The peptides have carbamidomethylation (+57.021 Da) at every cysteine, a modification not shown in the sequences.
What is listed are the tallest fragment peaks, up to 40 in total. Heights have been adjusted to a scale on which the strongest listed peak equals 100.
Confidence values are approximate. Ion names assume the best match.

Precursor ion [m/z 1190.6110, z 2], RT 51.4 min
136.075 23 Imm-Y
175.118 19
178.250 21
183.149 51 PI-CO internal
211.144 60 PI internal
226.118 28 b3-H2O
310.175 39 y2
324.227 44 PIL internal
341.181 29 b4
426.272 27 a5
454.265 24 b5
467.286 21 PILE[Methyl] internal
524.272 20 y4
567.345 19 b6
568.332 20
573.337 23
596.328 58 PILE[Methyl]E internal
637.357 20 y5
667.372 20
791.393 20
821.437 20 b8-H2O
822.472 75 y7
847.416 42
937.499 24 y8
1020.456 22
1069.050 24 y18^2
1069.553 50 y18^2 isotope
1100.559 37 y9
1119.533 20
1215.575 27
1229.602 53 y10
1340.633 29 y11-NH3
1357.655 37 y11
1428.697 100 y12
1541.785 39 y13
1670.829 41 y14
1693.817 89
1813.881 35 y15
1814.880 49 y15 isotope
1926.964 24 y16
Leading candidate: ATAPILE[Methyl]EIAQEYDGKIDVYK
Assignment confidence: strong
Next best: ATAPILEE[Methyl]IAQEYDGKIDVYK, very weak
The peaks do not settle the modification site.
Chemical formula: C108H170N24O36 | Theoretical neutral mass: 2379.2210 Da | Mass error: -5.7 ppm | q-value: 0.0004 | From protein: Thioredoxin (trxA, A0A2G8I7N2) | Taxon: Prevotella intermedia | Observed mass: 2379.207 Da | Residues whose order the peaks leave open: A1-A3, G15-K16, D18-V19, Y20-K21

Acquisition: Species of origin: Prevotella intermedia ATCC 25611 = DSM 20706. Sample details: strain: ATCC 25611. Protease used: trypsin. The instrument used was Orbitrap Fusion Lumos.